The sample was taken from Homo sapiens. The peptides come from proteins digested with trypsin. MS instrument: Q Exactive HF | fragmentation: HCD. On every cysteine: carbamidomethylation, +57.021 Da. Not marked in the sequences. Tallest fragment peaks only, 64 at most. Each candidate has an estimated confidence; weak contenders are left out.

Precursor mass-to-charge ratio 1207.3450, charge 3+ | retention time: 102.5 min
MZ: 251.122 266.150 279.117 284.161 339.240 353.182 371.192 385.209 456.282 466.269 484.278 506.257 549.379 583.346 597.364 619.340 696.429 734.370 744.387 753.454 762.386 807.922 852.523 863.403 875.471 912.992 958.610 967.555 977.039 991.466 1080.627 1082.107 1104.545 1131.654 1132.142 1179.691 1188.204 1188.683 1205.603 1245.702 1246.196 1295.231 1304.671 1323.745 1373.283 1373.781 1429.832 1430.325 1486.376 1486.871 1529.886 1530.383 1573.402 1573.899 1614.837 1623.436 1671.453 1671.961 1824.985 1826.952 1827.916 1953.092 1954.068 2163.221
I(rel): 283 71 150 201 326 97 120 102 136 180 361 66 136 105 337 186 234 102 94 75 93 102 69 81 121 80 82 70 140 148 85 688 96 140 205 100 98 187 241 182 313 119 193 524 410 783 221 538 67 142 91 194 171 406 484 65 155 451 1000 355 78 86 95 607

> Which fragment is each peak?
  506.257 y4
  619.340 y5
  734.370 y6
  863.403 y7
  991.466 y8
  1104.545 y9
  1205.603 y10
  1304.671 y11
  1614.837 y14
  807.922 y14++
  1824.985 y16
  912.992 y16++
  1953.092 y17
  977.039 y17++
  2163.221 y19
  1082.107 y19++
  1131.654 y20++
  1188.204 y21++
  1245.702 y22++
  1295.231 y23++
  1323.745 y24++
  1373.283 y25++
  1429.832 y26++
  1486.376 y27++
  1529.886 y28++
  1573.402 y29++
  1671.453 y31++
  279.117 b2
  762.386 b7
  875.471 b8
  1179.691 y21-NH3++
  744.387 b7-H2O
  251.122 a2
  266.150 int(PVS-H2O)
  284.161 int(PVS)
  339.240 int(PIK)
  371.192 int(LQQ(+0.98))
  385.209 int(GVDL)
  484.278 int(PVSSL)
  549.379 int(PIKPL)
  597.364 int(PVSSLI)
  1246.196 y22++ M+1
  1373.781 y25++ M+1
  1430.325 y26++ M+1
  1486.871 y27++ M+1
  1530.383 y28++ M+1
  1573.899 y29++ M+1
  1671.961 y31++ M+1

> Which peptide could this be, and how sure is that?
1) FMPVSSLIVGVDLVPIKPLPNVVTLQQ(+0.98)DITTER	85%
2) FMPVSSLIVGVDLVPIKPLPNVVTLQ(+0.98)QDITTER	15%

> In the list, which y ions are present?
y4, y5, y6, y7, y8, y9, y10, y11, y14, y16, y17, y19, y20, y21, y22, y23, y24, y25, y26, y27, y28, y29 and y31.

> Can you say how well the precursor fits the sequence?
Calc. m/z 1207.3388, error +5.1 ppm.